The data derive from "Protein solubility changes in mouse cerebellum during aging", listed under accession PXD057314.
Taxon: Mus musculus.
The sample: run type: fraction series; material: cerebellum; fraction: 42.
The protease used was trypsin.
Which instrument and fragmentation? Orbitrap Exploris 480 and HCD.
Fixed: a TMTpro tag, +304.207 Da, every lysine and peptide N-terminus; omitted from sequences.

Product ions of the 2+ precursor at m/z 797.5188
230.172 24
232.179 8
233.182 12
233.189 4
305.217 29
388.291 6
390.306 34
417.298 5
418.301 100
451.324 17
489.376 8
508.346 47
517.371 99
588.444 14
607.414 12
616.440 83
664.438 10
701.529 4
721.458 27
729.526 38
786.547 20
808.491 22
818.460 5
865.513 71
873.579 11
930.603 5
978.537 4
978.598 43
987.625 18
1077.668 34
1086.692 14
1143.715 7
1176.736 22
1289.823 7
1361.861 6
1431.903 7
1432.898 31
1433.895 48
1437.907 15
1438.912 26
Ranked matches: {"LVVLGSGGVGK": 0.60, "LVVIGSGGVGK": 0.40}
Peak labels for the leading candidate:
305.217 whole tag
390.306 a1
418.301 b1
451.324 y1
489.376 a2
508.346 y2
517.371 b2
588.444 a3
607.414 y3
616.440 b3
664.438 y4
701.529 a4
721.458 y5
729.526 b4
786.547 b5
808.491 y6
865.513 y7
873.579 b6
930.603 b7
978.598 y8
987.625 b8
1077.668 y9
1086.692 b9
1143.715 b10
1176.736 y10